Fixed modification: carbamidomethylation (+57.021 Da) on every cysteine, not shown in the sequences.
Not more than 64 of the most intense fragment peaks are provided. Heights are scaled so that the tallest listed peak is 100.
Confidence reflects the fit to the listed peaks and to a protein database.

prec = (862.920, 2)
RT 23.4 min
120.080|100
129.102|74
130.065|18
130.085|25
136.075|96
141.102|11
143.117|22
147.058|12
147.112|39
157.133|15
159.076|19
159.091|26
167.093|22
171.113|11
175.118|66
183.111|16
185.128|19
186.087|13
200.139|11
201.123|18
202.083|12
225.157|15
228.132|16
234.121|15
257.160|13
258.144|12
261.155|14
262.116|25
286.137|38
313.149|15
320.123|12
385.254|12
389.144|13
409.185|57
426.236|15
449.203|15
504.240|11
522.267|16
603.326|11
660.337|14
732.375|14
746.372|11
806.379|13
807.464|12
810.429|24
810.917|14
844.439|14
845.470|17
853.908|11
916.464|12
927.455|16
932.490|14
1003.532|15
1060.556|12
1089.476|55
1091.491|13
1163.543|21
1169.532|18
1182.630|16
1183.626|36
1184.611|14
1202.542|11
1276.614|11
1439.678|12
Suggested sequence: ALYDSDGASIEESVLR
Confidence: 90%
Explained intensity: 21%
Order taken from the database: A1-L2, Y3-D6, E11-L15
Peak labels: Y immonium at 136.075 | a2 at 157.133 | y1 at 175.118 | b2 at 185.128 | y10-NH3 2+ at 522.267 | y6 at 732.375 | y7 at 845.470 | parent-H2O 2+ at 853.908 | y8 at 932.490 | y9 at 1003.532 | y10 at 1060.556

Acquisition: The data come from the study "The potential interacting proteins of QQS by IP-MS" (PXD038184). Species of origin: Arabidopsis thaliana. Recorded for this sample: material: anthers; time: flower stage 12-15; extract: immunoprecipitate. Proteins were subjected to digestion with trypsin. Spectra were recorded on LTQ using HCD fragmentation.